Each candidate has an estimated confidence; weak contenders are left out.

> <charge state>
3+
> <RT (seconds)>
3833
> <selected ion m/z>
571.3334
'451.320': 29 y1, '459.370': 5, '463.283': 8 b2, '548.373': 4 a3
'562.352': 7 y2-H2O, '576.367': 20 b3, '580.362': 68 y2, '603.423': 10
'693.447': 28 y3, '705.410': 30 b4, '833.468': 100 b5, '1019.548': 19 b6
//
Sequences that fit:
#1 (+304.21)-GTLEQWIEK(+304.21) - confident, 99%
Mods: a TMTpro tag on the N-terminus and a TMTpro tag on K9
Precursor mass error: -1.0 ppm
Bonds covered: 7 of 8
Order not fixed by the main ion series: G1-T2

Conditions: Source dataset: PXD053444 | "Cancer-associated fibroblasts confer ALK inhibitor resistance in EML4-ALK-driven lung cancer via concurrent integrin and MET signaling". This sample is of Homo sapiens origin. Recorded for this sample: run type: fraction series; extract: whole proteome (no phospho-enrichment); tmt channels: vehicle (DMSO) or ALK inhibitor (AL1), monoculture or coculture with fibroblasts, 4 replicates each; fraction: 17. enzyme=trypsin. What were the spectra measured on? Q Exactive.